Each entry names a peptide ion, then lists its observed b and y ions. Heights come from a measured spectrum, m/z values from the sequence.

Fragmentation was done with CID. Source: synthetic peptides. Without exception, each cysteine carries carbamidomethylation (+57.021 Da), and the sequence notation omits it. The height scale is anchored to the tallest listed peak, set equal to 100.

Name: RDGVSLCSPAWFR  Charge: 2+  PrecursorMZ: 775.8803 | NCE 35
1394.652 73 y12,
1376.642 73 b12,
1279.625 100 y11,
1229.573 38 b11,
1222.604 13 y10,
1123.535 39 y9,
1043.494 75 b10,
1036.503 28 y8,
972.457 13 b9,
923.419 28 y7,
875.404 42 b8,
788.372 18 b7,
763.389 75 y6,
676.357 46 y5,
640.316 60 y11²⁺,
628.341 61 b6,
615.290 29 b11²⁺,
579.304 18 y4,
562.271 36 y9²⁺,
522.251 14 b10²⁺,
518.755 25 y8²⁺,
515.257 37 b5,
508.267 15 y3,
462.213 9 y7²⁺,
438.206 8 b8²⁺,
428.225 23 b4,
382.198 7 y6²⁺,
329.157 17 b3,
322.187 14 y2,
272.135 47 b2

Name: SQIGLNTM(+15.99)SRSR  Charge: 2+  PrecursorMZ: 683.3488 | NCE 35
1191.579 43 b11,
1150.600 7 y10,
1104.547 25 b10,
1037.516 24 y9,
980.494 4 y8,
948.445 5 b9,
867.410 18 y7,
861.413 10 b8,
753.367 19 y6,
714.378 18 b7,
639.833 36 y11²⁺,
613.330 36 b6,
596.293 48 b11²⁺,
575.803 50 y10²⁺,
519.261 41 y9²⁺,
505.284 52 y4,
499.287 56 b5,
490.751 11 y8²⁺,
434.209 12 y7²⁺,
418.252 21 y3,
386.203 38 b4,
329.182 55 b3,
262.151 51 y2,
216.098 100 b2

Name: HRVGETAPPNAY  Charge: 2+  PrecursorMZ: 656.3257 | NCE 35
1174.585 2 y11,
1130.570 1 b11,
1059.533 1 b10,
1018.484 5 y10,
945.490 1 b9,
919.416 1 y9,
862.394 1 y8,
848.437 8 b8,
751.385 91 b7,
733.352 5 y7,
680.347 3 b6,
632.304 5 y6,
587.796 1 y11²⁺,
579.300 5 b5,
565.789 100 b11²⁺,
561.267 94 y5,
530.270 23 b10²⁺,
473.249 3 b9²⁺,
464.214 7 y4,
450.257 1 b4,
424.722 5 b8²⁺,
393.236 2 b3,
376.196 1 b7²⁺,
367.161 2 y3,
340.677 1 b6²⁺,
294.167 7 b2,
253.118 1 y2

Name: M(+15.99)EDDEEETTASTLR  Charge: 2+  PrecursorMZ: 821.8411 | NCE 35
1495.639 2 y13,
1468.563 9 b13,
1366.597 34 y12,
1355.479 2 b12,
1254.431 10 b11,
1251.570 29 y11,
1167.399 34 b10,
1136.543 24 y10,
1096.362 17 b9,
1007.500 69 y9,
995.315 28 b8,
894.267 28 b7,
878.458 75 y8,
765.224 29 b6,
749.415 92 y7,
748.323 9 y13²⁺,
683.802 4 y12²⁺,
648.367 75 y6,
636.182 29 b5,
626.289 1 y11²⁺,
547.320 60 y5,
507.139 21 b4,
504.254 5 y9²⁺,
476.283 100 y4,
392.112 14 b3,
389.251 27 y3,
375.211 1 y7²⁺,
288.203 8 y2,
277.085 8 b2

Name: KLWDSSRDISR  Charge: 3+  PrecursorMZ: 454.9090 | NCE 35
988.485 1 b8,
935.454 1 y8,
873.458 1 b7,
820.427 1 y7,
733.395 1 y6,
717.357 1 b6,
646.363 1 y5,
630.325 1 b5,
594.804 1 b10²⁺,
561.270 100 y9²⁺,
551.288 1 b9²⁺,
543.293 7 b4,
494.746 1 b8²⁺,
490.262 1 y4,
468.231 8 y8²⁺,
437.233 2 b7²⁺,
428.266 1 b3,
410.717 49 y7²⁺,
375.235 5 y3,
367.201 1 y6²⁺,
359.182 1 b6²⁺,
323.685 1 y5²⁺,
315.666 1 b5²⁺,
272.150 1 b4²⁺,
262.151 1 y2,
242.186 1 b2,
188.121 1 y3²⁺,
175.119 1 y1

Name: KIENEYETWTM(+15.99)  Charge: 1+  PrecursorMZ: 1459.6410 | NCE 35
1331.546 2 y10,
1294.595 67 b10,
1218.462 1 y9,
1193.547 100 b9,
1089.419 2 y8,
1007.468 34 b8,
975.376 1 y7,
906.420 35 b7,
846.334 2 y6,
777.378 11 b6,
683.271 1 y5,
614.314 5 b5,
554.228 1 y4,
485.272 1 b4,
453.180 1 y3

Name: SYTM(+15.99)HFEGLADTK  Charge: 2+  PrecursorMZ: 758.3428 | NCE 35
1428.646 1 y12,
1369.573 8 b12,
1268.525 100 b11,
1265.583 6 y11,
1164.535 8 y10,
1153.498 20 b10,
1082.461 25 b9,
1017.500 60 y9,
969.377 5 b8,
912.356 30 b7,
880.441 60 y8,
783.313 20 b6,
733.373 31 y7,
714.827 15 y12²⁺,
636.245 17 b5,
634.766 10 b11²⁺,
633.295 74 y11²⁺,
604.330 41 y6,
582.771 19 y10²⁺,
577.253 2 b10²⁺,
547.309 6 y5,
509.254 16 y9²⁺,
499.186 3 b4,
434.225 19 y4,
392.160 1 b6²⁺,
363.187 13 y3,
352.150 5 b3,
251.103 3 b2,
248.160 43 y2

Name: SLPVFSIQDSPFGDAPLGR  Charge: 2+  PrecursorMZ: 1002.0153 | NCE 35
1828.912 1 b18,
1802.907 1 y17,
1771.890 3 b17,
1705.854 1 y16,
1658.806 1 b16,
1606.786 7 y15,
1561.753 12 b15,
1490.716 7 b14,
1459.718 15 y14,
1375.689 3 b13,
1372.686 8 y13,
1318.668 4 b12,
1259.601 29 y12,
1171.599 1 b11,
1131.543 24 y11,
1074.547 9 b10,
1016.516 26 y10,
987.515 7 b9,
958.499 2 y18²⁺,
929.484 38 y9,
901.957 100 y17²⁺,
872.488 4 b8,
853.431 1 y16²⁺,
832.431 3 y8,
803.897 8 y15²⁺,
744.429 4 b7,
730.362 1 y14²⁺,
685.363 10 y7,
631.345 2 b6,
630.304 1 y12²⁺,
628.341 4 y6,
566.275 1 y11²⁺,
544.313 5 b5,
513.314 20 y5,
465.246 1 y9²⁺,
442.277 24 y4,
397.245 2 b4,
345.224 1 y3,
298.176 1 b3

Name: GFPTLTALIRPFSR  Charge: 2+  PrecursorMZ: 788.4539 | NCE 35
1518.879 1 y13,
1401.789 16 b13,
1371.811 2 y12,
1314.757 3 b12,
1274.758 3 y11,
1173.710 4 y10,
1167.688 1 b11,
1070.636 32 b10,
1060.626 15 y9,
959.578 8 y8,
914.535 5 b9,
888.541 7 y7,
801.451 5 b8,
775.457 9 y6,
759.943 23 y13²⁺,
701.398 3 b13²⁺,
688.366 8 b7,
686.409 100 y12²⁺,
662.373 9 y5,
617.329 4 b6,
587.359 9 y10²⁺,
584.348 2 b11²⁺,
535.821 2 b10²⁺,
530.817 5 y9²⁺,
516.282 5 b5,
506.272 54 y4,
480.293 6 y8²⁺,
444.774 2 y7²⁺,
409.219 2 y3,
403.198 2 b4,
302.150 1 b3,
262.151 1 y2

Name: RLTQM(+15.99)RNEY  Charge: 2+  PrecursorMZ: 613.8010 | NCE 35
1070.494 4 y8,
1045.521 6 b8,
957.409 4 y7,
916.478 2 b7,
856.362 1 y6,
802.435 3 b6,
728.303 1 y5,
646.334 4 b5,
535.750 12 y8²⁺,
523.264 100 b8²⁺,
499.299 12 b4,
479.208 11 y7²⁺,
425.167 3 y3,
401.721 8 b6²⁺,
371.240 4 b3,
323.671 1 b5²⁺,
311.124 3 y2,
291.138 1 y4²⁺,
270.192 3 b2,
250.153 1 b4²⁺,
182.081 3 y1